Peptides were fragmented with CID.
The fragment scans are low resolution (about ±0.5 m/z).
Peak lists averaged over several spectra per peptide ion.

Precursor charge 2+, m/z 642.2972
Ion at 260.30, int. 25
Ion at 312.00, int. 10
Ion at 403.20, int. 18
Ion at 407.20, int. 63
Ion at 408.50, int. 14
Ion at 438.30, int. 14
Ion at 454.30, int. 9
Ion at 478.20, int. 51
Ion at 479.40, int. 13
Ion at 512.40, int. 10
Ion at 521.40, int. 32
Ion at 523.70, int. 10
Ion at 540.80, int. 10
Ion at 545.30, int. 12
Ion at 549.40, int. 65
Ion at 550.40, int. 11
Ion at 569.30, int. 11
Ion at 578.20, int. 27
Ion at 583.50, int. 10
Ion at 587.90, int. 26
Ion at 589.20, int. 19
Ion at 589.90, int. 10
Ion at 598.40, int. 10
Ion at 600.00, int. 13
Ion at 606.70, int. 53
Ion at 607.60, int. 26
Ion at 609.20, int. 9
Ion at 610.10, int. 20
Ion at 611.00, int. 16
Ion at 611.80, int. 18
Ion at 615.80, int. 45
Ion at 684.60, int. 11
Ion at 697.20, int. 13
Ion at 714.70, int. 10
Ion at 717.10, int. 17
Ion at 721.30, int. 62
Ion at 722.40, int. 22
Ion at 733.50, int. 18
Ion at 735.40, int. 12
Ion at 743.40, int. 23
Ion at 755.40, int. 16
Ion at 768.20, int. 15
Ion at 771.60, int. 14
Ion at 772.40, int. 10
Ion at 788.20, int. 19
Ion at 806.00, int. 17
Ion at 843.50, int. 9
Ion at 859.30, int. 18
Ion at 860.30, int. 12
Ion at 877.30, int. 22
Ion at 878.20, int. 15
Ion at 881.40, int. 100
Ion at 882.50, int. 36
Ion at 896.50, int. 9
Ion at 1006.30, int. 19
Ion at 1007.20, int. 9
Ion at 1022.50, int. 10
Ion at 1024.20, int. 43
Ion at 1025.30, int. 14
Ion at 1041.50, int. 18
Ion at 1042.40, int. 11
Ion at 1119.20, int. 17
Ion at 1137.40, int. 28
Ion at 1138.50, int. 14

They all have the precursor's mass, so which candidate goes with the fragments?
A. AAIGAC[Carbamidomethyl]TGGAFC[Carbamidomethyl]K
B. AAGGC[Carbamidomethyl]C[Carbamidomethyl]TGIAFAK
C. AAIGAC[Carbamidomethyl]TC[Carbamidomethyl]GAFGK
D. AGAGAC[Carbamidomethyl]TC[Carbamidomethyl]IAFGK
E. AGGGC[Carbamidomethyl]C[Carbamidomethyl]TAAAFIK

Option: E; peptide: AGGGC[Carbamidomethyl]C[Carbamidomethyl]TAAAFIK.

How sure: 99%
Peak identities: 881.40 -> y8, 549.40 -> y5, 407.20 -> y3, 721.30 -> y7, 606.70 -> y12^2, 478.20 -> y4, 1024.20 -> b11, 882.50 -> y8 M+1, 521.40 -> y9^2, 1137.40 -> b12, 578.20 -> y11^2, 260.30 -> y2, 877.30 -> b10, 722.40 -> y7 M+1, 1006.30 -> b11-H2O, 788.20 -> b9-H2O, 859.30 -> b10-H2O, 1041.50 -> y9, 403.20 -> b5, 717.10 -> b8-H2O, 878.20 -> b10 M+1, 1138.50 -> b12 M+1, 1025.30 -> b11 M+1, 479.40 -> y4 M+1, 860.30 -> b10-H2O M+1, 735.40 -> b8, 550.40 -> y5 M+1, 1042.40 -> y9 M+1, 1007.20 -> b11-H2O M+1